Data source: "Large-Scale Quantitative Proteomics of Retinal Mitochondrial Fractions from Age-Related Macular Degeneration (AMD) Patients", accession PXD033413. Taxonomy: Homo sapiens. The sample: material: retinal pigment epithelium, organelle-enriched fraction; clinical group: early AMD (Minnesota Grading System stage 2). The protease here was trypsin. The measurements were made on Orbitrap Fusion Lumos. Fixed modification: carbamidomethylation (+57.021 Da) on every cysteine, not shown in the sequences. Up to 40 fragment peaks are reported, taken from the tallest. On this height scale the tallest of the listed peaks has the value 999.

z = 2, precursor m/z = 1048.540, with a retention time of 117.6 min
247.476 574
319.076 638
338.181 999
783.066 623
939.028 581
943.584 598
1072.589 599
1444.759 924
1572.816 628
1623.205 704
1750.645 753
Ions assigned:
| m/z | ion |
|---|---|
| 1072.59 | y10 |
| 1444.76 | y14 |
| 1572.82 | y15 |
| 338.18 | b3 |
Top candidate: LSHWQSEGVEASILAELAR - about even